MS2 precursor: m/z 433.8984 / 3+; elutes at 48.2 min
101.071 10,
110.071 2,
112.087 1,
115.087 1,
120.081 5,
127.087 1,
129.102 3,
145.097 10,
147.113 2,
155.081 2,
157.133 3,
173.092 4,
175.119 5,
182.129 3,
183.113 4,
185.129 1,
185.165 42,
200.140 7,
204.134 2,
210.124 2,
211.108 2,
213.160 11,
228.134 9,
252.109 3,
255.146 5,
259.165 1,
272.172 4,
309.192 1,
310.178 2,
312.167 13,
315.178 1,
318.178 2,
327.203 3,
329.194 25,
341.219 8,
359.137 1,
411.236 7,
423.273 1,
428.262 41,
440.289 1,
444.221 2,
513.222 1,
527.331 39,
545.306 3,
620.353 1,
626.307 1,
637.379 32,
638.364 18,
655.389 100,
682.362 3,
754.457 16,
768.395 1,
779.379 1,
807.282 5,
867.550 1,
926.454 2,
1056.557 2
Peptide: TAALFNHNINGK
Certainty: high, 90%
Mods: none
Molecular formula: C57H90N18O17
Theoretical neutral mass: 1298.6731 Da
Backbone bonds with an ion: 7 of 11
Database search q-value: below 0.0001
From protein: Cytosol aminopeptidase (g.22067, A0A1B6F8M8)
Residues: 75-86
Observed mass: 1298.673 Da
Residues the ladder does not order: T1-A2, L4-N6, N8-I9
Assignments:
110.071	imm(H)
120.081	imm(F)
129.102	y1-H2O
145.097	a2
147.113	y1
155.081	b2-H2O
173.092	b2
204.134	y2
318.178	y3
545.306	y5
682.362	y6
779.379	y7-NH3
926.454	y8-NH3
1056.557	y9
Likely also present: LVQVVGPR, 2+, precursor 434.27. Ions: y1 175.119, b2 213.160, y2 272.172, y3 329.194, b3 341.219, y4 428.262, b4 440.289, y5 527.331, y6 655.389, y7 754.457

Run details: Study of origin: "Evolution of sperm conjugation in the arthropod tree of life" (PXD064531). Peptides were produced with trypsin as the protease. Instrument = Orbitrap Fusion Lumos.